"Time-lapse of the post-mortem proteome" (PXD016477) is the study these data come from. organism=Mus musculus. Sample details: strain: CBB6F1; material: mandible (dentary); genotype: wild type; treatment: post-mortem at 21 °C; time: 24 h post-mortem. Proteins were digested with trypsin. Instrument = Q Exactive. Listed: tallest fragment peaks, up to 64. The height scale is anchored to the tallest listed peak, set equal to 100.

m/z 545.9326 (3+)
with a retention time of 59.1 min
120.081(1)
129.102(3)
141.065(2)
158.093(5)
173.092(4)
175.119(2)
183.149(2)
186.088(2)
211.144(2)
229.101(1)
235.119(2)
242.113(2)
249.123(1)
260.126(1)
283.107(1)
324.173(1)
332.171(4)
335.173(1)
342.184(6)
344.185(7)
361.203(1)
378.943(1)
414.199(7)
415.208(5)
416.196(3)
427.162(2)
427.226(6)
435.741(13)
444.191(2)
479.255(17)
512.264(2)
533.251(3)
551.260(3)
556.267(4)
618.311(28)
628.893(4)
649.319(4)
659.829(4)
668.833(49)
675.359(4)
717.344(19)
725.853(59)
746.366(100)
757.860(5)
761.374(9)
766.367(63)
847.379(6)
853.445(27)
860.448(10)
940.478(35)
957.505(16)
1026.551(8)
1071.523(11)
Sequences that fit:
1) NANTFMSPQQRWR (prob. 99%)
Modifications: none
Precursor mass error: +1.5 ppm
Backbone bonds with an ion: 8 of 12
Taxon: Mus musculus
Annotated peaks: 120.081: Imm-F | 158.093: a2 | 175.119: y1 | 186.088: b2 | 249.123: TF internal | 283.107: b3-NH3 | 361.203: y2 | 427.226: y6-NH3++ | 435.741: y6++ | 444.191: MSPQ internal | 479.255: y7++ | 618.311: y9++ | 659.829: y10-H2O++ | 668.833: y10++ | 717.344: y11-NH3++ | 725.853: y11++ | 761.374: y12++ | 853.445: y6-NH3 | 940.478: y7-NH3 | 957.505: y7 | 1071.523: y8-NH3